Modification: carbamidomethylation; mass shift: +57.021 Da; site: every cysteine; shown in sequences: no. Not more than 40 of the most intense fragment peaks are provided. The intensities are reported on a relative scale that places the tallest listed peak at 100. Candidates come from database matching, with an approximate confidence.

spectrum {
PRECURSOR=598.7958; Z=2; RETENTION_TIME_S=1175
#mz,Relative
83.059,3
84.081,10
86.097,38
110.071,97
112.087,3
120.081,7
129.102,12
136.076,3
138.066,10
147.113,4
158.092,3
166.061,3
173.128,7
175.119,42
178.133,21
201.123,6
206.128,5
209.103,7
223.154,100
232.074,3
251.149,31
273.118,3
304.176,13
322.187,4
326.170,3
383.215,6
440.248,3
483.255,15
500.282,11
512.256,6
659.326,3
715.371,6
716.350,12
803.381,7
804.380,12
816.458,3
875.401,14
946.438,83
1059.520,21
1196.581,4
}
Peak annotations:
175.119 y1
500.282 y4
715.371 y6
875.401 y7
946.438 y8
1059.520 y9
251.149 b2
322.187 b3
158.092 y1-17
273.118 y2-17
483.255 y4-17
304.176 b3-18
223.154 a2
1196.581 parent
232.074 internal AC
326.170 internal PLD
86.097 imm L/I
110.071 imm H
112.087 imm R-17
ID: HIACSQPLDR, probability 99%
Modifications: only the fixed ones; Formula: C49H81N17O16S; Theoretical neutral mass: 1195.5768 Da; Error: +0.2 ppm; Share of listed intensity explained: 77%; Cleavages seen: 6 of 9; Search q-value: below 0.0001; Organism: Schistosoma mansoni; Order not shown by the fragments: S5-Q6, P7-D9

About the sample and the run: Sample from Schistosoma mansoni. Sample conditions: material: male posterior third (back end); time: adult, 45 days after mouse infection; sex: male. Digestion: trypsin.